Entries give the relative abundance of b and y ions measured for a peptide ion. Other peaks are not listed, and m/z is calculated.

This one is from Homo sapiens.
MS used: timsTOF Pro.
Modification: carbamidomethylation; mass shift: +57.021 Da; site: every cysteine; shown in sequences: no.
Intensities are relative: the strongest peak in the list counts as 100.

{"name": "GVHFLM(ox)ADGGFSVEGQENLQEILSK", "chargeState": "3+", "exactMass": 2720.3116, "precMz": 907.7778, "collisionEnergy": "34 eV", "mz_array": [234.145,347.229,574.763,732.335,830.498,889.396,944.541,1073.584,1188.052,1244.594,1258.664], "intensity_array": [67,81,53,67,44,53,38,21,18,100,77], "label": ["y(2)","y(3)","b(11)++","b(14)++","y(7)","b(17)++","y(8)","y(9)","b(22)++","b(23)++","y(11)"]}

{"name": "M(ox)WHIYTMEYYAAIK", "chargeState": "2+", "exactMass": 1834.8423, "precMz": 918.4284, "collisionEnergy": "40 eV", "mz_array": [331.234,747.328,848.376,988.481,1089.529,1252.592], "intensity_array": [81,54,100,94,38,74], "label": ["y(3)","b(5)","b(6)","y(8)","y(9)","y(10)"]}

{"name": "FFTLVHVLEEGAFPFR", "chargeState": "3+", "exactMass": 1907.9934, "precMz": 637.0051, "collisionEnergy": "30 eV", "mz_array": [419.240,566.309,637.346,651.336,694.367,807.936,952.452], "intensity_array": [86,69,100,98,25,89,67], "label": ["y(3)","y(4)","y(5)","y(11)++","y(6)","y(14)++","y(8)"]}

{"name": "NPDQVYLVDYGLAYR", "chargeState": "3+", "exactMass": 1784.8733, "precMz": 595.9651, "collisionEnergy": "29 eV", "mz_array": [327.130,409.219,522.303,554.257,579.325,717.320,929.473], "intensity_array": [100,24,75,48,84,78,72], "label": ["b(3)","y(3)","y(4)","b(5)","y(5)","b(6)","b(8)"]}

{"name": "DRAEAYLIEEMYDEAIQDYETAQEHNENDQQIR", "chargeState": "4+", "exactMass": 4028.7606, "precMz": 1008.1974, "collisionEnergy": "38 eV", "mz_array": [466.745,531.267,543.252,544.320,595.788,659.347,661.308,705.821,706.315,741.340,791.864,800.353,819.400,864.875,900.393,932.484,937.917,995.430,1059.460,1061.526,1116.002,1190.569,1216.042,1273.555,1275.055,1321.609,1355.087,1484.673], "intensity_array": [75,100,20,30,33,22,51,50,75,60,48,28,49,63,49,42,30,35,64,28,52,47,39,27,24,13,40,30], "label": ["b(8)++","b(9)++","b(5)","y(4)","b(10)++","y(5)","b(11)++","y(11)++","b(6)","y(12)++","y(13)++","b(13)++","b(7)","b(14)++","b(15)++","b(8)","y(15)++","y(16)++","y(17)++","b(9)","y(18)++","b(10)","y(20)++","y(21)++","b(21)++","b(11)","y(22)++","b(12)"]}

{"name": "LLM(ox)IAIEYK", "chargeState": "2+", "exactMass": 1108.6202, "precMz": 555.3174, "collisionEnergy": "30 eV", "mz_array": [227.175,487.295,558.332,623.340,800.459,883.459,963.522,996.543], "intensity_array": [35,26,25,9,31,100,26,13], "label": ["b(2)","b(4)","b(5)","y(5)","b(7)","y(7)","b(8)","y(8)"]}

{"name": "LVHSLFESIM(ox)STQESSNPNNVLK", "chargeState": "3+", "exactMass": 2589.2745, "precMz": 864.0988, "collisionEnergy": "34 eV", "mz_array": [350.219,550.335,630.818,684.404,745.371,798.447,826.446,885.479,972.511,1020.981,1026.562,1229.612], "intensity_array": [59,48,50,73,100,90,81,9,88,96,67,44], "label": ["b(3)","b(5)","b(11)++","y(6)","b(13)++","y(7)","b(7)","y(8)","y(9)","y(18)++","b(9)","y(11)"]}

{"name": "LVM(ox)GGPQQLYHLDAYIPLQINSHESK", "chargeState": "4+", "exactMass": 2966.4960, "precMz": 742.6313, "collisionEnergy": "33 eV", "mz_array": [213.160,360.195,363.187,417.217,474.238,500.246,528.278,576.804,587.278,633.346,699.349,701.321,714.878,734.866,770.385,807.910,814.405,827.408,851.917,908.459,932.981,940.492,942.464,1013.527,1014.513,1055.548,1152.601,1240.614,1265.685], "intensity_array": [45,33,57,49,37,74,42,69,48,46,33,40,34,100,79,4,73,14,28,46,36,52,41,34,71,66,43,11,11], "label": ["b(2)","b(3)","y(3)","b(4)","b(5)","y(4)","y(9)++","y(10)++","y(5)","y(11)++","b(7)","y(6)","y(12)++","b(13)++","b(14)++","y(14)++","y(7)","b(8)","b(15)++","b(16)++","y(16)++","b(9)","y(8)","b(18)++","y(17)++","y(9)","y(10)","b(11)","y(11)"]}